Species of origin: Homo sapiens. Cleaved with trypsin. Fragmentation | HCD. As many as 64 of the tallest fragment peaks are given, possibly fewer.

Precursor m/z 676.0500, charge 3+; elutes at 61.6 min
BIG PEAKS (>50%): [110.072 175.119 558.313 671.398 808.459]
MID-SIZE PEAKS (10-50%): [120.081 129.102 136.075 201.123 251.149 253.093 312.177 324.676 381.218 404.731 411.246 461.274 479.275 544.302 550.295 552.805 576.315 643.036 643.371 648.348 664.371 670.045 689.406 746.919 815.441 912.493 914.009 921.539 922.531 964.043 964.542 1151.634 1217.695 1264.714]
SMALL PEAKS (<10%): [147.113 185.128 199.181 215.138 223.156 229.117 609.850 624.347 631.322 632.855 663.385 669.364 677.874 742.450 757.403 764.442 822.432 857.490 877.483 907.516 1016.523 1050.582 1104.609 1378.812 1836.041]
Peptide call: [Acetyl]-GLALHDILTEIHLFVHR (prob. 90%)
Formula: C94H148N26O24; Calculated monoisotopic mass: 2025.1160 Da; Mass error: +6.0 ppm; Matched intensity: 70%; Bonds covered: 15 of 16; Protein: Replication factor C subunit 5 (RFC5, P40937); Protein positions: 274-290; Species: Homo sapiens; Observed mass: 2025.128 Da; Stretches of unproven order: A3-L4
Matched peaks:
671.398	y5
808.459	y6
558.313	y4
110.072	H immonium
175.119	y1
643.371	y16(3+) M+1
670.045	prec-H2O(3+)
404.731	y6(2+)
120.081	F immonium
1151.634	y9
643.036	y16(3+)
921.539	y7
815.441	y13(2+)
251.149	internal LH
1264.714	y10
964.542	y16(2+) M+1
576.315	y9(2+)
253.093	internal HD
461.274	y7(2+)
312.177	y2
201.123	internal DI-CO
411.246	y3
746.919	y12(2+)
689.406	y11(2+)
964.043	y16(2+)
669.364	b12-H2O(2+)
1050.582	y8
857.490	b8-H2O
907.516	y15(2+)
631.322	b6-H2O
223.156	internal LH-CO
229.117	internal DI
632.855	y10(2+)
624.347	y10-NH3(2+)
185.128	a2
215.138	internal LT